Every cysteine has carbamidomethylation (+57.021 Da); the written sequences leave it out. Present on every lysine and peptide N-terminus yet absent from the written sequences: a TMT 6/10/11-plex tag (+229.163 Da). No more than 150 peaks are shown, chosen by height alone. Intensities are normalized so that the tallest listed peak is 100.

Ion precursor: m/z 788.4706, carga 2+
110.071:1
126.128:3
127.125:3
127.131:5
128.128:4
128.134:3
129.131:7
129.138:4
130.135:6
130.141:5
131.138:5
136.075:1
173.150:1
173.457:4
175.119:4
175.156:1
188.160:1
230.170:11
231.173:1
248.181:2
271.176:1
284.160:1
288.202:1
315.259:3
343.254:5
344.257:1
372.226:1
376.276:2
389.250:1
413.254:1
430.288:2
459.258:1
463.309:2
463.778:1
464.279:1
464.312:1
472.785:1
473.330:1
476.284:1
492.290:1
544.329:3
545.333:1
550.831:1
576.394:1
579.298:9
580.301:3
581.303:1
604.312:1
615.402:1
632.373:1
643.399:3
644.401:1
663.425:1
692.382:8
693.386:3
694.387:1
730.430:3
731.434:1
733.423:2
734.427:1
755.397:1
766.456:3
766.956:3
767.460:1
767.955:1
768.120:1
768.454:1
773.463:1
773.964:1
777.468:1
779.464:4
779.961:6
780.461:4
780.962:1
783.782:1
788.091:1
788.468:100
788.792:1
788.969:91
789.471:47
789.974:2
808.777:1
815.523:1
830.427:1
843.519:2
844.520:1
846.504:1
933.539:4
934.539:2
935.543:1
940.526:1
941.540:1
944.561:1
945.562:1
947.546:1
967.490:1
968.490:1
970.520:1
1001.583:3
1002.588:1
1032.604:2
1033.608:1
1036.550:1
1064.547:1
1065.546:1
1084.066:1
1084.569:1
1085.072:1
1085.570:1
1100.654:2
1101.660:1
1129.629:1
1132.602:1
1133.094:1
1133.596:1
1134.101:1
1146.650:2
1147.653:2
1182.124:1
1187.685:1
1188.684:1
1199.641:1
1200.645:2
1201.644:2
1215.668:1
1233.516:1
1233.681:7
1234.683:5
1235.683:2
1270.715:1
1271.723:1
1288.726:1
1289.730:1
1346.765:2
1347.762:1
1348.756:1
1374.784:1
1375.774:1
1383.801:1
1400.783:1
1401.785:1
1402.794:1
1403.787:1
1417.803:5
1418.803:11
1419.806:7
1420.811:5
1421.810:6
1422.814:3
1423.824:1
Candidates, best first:
  LSNVSLTGVSTIR 99%
Modified residues: only the fixed ones
Formula: C65[13C]4H123N18[15N]O22
Monoisotopic mass: 1574.9195 Da
Intensity explained: 76%
Bonds covered: 12 of 12
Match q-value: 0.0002
Order not shown by the fragments: none
Ion assignments: {"126.13": "tag reporter", "127.13": "tag reporter", "127.13": "tag reporter", "128.13": "tag reporter", "128.13": "tag reporter", "129.13": "tag reporter", "129.14": "tag reporter", "130.14": "tag reporter", "130.14": "tag reporter", "131.14": "tag reporter", "175.12": "y1", "230.17": "cleaved tag", "231.17": "cleaved tag iso1", "271.18": "y2-NH3", "288.20": "y2", "315.26": "a1", "343.25": "b1", "344.26": "b1 iso1", "372.23": "y3-NH3", "389.25": "y3", "430.29": "b2", "459.26": "y4-NH3", "476.28": "y4", "544.33": "b3", "545.33": "b3 iso1", "615.40": "a4", "632.37": "y6", "643.40": "b4", "644.40": "b4 iso1", "730.43": "b5", "731.43": "b5 iso1", "733.42": "y7", "734.43": "y7 iso1", "779.46": "precursor-H2O 2+", "779.96": "precursor-NH3 2+", "780.46": "precursor-NH3 2+ iso1", "780.96": "precursor-NH3 2+ iso2", "788.47": "precursor 2+", "788.97": "precursor 2+ iso1", "789.47": "precursor 2+ iso2", "789.97": "precursor 2+ iso3", "815.52": "a6", "843.52": "b6", "844.52": "b6 iso1", "846.50": "y8", "933.54": "y9", "934.54": "y9 iso1", "935.54": "y9 iso2", "944.56": "b7", "945.56": "b7 iso1", "1001.58": "b8", "1002.59": "b8 iso1", "1032.60": "y10", "1033.61": "y10 iso1", "1100.65": "b9", "1101.66": "b9 iso1", "1129.63": "y11-NH3", "1146.65": "y11", "1147.65": "y11 iso1", "1187.69": "b10", "1188.68": "b10 iso1", "1215.67": "y12-H2O", "1233.68": "y12", "1234.68": "y12 iso1", "1235.68": "y12 iso2", "1270.72": "b11-H2O", "1271.72": "b11-H2O iso1", "1288.73": "b11", "1289.73": "b11 iso1", "1383.80": "b12-H2O"}
Likely also present: SFDIPPPPMDEKHPYYNSISK (4+), giving y1 376.28, y2 463.31, y3 576.39, b3 579.30, y4 663.43, b4 692.38, y5 777.47, y6 940.53, y8 1200.65

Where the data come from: Origin (species): Homo sapiens. Sample details: material: sperm from semen; clinical group: normal. The sample was digested using trypsin. The instrument in this experiment was Orbitrap Fusion; ions were fragmented by HCD.